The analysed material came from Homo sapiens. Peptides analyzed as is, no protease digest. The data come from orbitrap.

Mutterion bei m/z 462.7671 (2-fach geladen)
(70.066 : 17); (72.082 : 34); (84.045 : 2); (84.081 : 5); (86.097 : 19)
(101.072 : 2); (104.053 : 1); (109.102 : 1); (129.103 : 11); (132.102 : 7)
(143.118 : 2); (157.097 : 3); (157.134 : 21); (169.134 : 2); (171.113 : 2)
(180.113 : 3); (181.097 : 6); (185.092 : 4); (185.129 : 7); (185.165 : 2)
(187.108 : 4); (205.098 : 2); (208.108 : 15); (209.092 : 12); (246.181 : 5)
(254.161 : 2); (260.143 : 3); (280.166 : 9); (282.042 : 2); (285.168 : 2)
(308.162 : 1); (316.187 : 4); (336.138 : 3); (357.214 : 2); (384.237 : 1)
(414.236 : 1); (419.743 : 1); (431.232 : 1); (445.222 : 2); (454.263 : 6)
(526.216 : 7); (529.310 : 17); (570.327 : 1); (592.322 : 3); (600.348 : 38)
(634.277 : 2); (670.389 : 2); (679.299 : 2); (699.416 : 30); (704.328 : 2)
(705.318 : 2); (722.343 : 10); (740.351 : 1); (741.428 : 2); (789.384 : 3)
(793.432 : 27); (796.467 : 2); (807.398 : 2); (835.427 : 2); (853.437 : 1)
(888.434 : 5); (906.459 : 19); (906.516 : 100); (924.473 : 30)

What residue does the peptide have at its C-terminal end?
Leucine or isoleucine (L/I).

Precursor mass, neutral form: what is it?
Take the m/z, subtract 1.00728, multiply what remains by 2, and you get 923.520 Da.

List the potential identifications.
QPVAGRPSL
Probability: 0.99

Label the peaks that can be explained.
* 70.066 = immonium P
* 72.082 = immonium V
* 84.045 = immonium Q-17
* 86.097 = immonium L/I
* 101.072 = a1
* 132.102 = y1
* 143.118 = int(VA-28)
* 157.097 = int(PS-28)
* 171.113 = int(VA)
* 185.092 = int(PS)
* 208.108 = b2-18
* 209.092 = b2-17
* 254.161 = int(RP)
* 285.168 = int(AGR)
* 308.162 = b3-17
* 316.187 = y3
* 384.237 = int(VAGR)
* 529.310 = y5
* 592.322 = b6-17
* 600.348 = y6
* 699.416 = y7
* 793.432 = b8
* 796.467 = y8

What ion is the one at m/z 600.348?
For m/z 600.348, the assignment is y6: the last 6 residues (AGRPSL), charge 1+.

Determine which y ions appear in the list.
y1, y3, y5, y6, y7 and y8.

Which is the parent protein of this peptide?
Neurolysin, mitochondrial (NLN, Q9BYT8), residues 478 to 486.